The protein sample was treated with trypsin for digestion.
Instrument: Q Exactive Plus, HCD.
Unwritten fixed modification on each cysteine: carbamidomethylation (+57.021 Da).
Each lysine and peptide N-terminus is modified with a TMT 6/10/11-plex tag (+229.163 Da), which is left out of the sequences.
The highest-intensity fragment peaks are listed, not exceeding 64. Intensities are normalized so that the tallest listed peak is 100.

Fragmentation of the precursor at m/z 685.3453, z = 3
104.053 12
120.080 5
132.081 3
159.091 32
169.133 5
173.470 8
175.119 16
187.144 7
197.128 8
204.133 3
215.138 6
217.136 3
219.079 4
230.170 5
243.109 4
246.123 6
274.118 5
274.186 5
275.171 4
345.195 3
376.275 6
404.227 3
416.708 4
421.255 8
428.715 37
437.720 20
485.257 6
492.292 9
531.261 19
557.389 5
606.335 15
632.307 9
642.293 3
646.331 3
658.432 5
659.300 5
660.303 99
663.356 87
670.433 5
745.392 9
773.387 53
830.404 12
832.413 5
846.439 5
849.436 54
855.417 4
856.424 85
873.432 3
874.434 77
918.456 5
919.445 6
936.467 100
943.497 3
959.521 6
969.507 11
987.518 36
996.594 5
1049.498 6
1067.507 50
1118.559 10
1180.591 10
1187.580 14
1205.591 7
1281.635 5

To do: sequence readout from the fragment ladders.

The neutral mass is 2053.014 Da for the 3+ precursor at m/z 685.3453.

y series (read from the C-terminus; start 19.018, water plus a proton):
y1 175.119: +156.101 = R
y2 274.186: +99.067 = V
y3 421.255: +147.069 = F
y4 492.292: +71.037 = A
y5 606.335: +114.043 = N
y6 663.356: +57.021 = G
y7 849.436: +186.080 = W
y8 936.467: +87.031 = S
y9 1067.507: +131.040 = M
y10 1180.591: +113.084 = L/I
y11 1281.635: +101.044 = T
Subtracting the last y ion from MH+: 772.39 = a stretch that the mass alone does not identify

b series, N-terminal residue first, counted from a proton (1.007):
b1 345.195: +344.188 = D with the terminal +229.16
b? 531.261: +186.066 = a gap (could be W, or A + D, or E + G, in either order)
b? 660.303: +129.042 = E
b? 773.387: +113.084 = L/I
b? 874.434: +101.047 = T
b? 987.518: +113.084 = L/I
b? 1118.559: +131.041 = M
b? 1205.591: +87.032 = S

Putting the steps together: D(186.066 Da)ELTLMSWGNAFVR. This is not a full sequence. Each L may be isoleucine.

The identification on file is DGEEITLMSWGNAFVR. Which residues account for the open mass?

Gap 186.066 -> GE (186.064)
Calculated mass 2053.014 Da; observed 2053.014 Da.

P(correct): 0.99
Ions assigned:
mz,ion
104.05,Imm-M
120.08,Imm-F
159.09,Imm-W
175.12,y1
187.14,IT-CO internal
197.13,IT-H2O internal
215.14,IT internal
219.08,MS internal
230.17,whole tag
243.11,GNA internal
246.12,SW-CO internal
274.12,SW internal
274.19,y2
345.20,b1
404.23,y3-NH3
416.71,y7-NH3++
421.26,y3
492.29,y4
531.26,b3
606.34,y5
632.31,a4
642.29,b4-H2O
646.33,y6-NH3
660.30,b4
663.36,y6
745.39,a5
773.39,b5
832.41,y7-NH3
846.44,a6
849.44,y7
855.42,y15++
856.42,b6-H2O
874.43,b6
918.46,y8-H2O
919.45,y8-NH3
936.47,y8
959.52,a7
969.51,b7-H2O
987.52,b7
1049.50,y9-H2O
1067.51,y9
1118.56,b8
1180.59,y10
1187.58,b9-H2O
1205.59,b9
1281.64,y11